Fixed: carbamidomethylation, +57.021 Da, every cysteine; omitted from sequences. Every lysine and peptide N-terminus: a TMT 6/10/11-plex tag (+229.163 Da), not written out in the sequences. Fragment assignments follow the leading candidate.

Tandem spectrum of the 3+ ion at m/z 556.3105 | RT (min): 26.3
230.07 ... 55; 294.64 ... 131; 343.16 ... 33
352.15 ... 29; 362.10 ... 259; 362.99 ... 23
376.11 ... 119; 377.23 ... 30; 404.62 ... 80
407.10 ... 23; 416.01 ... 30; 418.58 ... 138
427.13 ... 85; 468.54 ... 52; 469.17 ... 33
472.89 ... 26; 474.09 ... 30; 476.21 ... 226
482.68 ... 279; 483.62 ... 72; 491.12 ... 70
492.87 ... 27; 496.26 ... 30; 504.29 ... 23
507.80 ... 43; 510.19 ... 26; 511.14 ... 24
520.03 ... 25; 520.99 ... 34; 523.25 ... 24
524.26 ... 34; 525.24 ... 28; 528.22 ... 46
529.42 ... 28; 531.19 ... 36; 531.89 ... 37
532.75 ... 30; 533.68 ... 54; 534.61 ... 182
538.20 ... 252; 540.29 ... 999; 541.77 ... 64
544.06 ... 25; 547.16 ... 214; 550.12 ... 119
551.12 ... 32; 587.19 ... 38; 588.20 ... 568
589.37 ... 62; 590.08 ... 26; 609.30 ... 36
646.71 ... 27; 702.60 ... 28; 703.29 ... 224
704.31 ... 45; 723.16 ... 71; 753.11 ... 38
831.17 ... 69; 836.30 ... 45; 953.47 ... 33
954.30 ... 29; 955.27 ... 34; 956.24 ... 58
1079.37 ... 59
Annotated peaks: y_1 +K 376.11, y_2 +D 491.12, y_3 +P 588.20, y_3^2 294.64, y_4 +D 703.29, b_2 +EH 496.26, b_3 +L 609.30, b_4 +N 723.16, b_4^2 362.10, b_5 +I 836.30, b_5^2 418.58, b_6^2 +Q 482.68, b_7 +D 1079.37, b_7^2 540.29, precursor-H2O^3 550.12, y_1 iso1 377.23, y_3 iso1 589.37, y_4 iso1 704.31
Call: EHLNIQDPDK, 99%
PTMs: only the fixed ones
Chemical formula: C67[13C]8H121N17[15N]2O23
Explained intensity: 57%
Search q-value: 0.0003
Protein: Spermatogenesis-defective protein 39 homolog (VIPAS39, Q9H9C1)
Taxon: Homo sapiens
Neutral mass: 1665.910 Da
Order not shown by the fragments: E1-H2

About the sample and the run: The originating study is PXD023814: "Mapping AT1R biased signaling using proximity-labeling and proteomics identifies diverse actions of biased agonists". The sample was sourced from Homo sapiens. Doxycycline-induced AT1R-APEX cells, biotin-phenol/H2O2 labeling, TCA precipitation, streptavidin enrichment, LysC/trypsin on-bead digestion, SL-TMT labeling and pooling, Sep-Pak C18; Orbitrap Fusion / Fusion Lumos LC-MS/MS. Experimental condition: material: cells (streptavidin-enriched proximity-labeled proteins); genotype: doxycycline-inducible AT1R-APEX overexpression; extract: biotin-streptavidin enrichment; method: TMT multiplexed labeling, Orbitrap. Enzymatic digestion was performed using trypsin. The experiment used CID for fragmentation. Fragment m/z values are accurate only to about 0.5.